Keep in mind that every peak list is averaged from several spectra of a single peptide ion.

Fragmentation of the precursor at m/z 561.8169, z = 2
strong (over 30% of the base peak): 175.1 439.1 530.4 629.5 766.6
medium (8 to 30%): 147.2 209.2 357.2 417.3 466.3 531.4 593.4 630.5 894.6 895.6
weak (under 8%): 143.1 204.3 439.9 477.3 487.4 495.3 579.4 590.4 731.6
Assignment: DLQHVLEIR (0.99)
Share of listed intensity explained: 87% | Backbone bonds with an ion: 6 of 8 | Residues whose order the peaks leave open: D1-L2, E7-I8
Fragment assignments: 175.1 -> y1, 417.3 -> y3, 530.4 -> y4, 629.5 -> y5, 766.6 -> y6, 894.6 -> y7, 357.2 -> b3, 593.4 -> b5, 439.1 -> y7-H2O++, 495.3 -> y8-H2O++, 477.3 -> b4-NH3, 531.4 -> y4 isotope, 630.5 -> y5 isotope, 895.6 -> y7 isotope

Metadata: The sample originates from Zea mays. Fragmented by HCD. Fragment masses are of low resolution, good to about 0.5 m/z.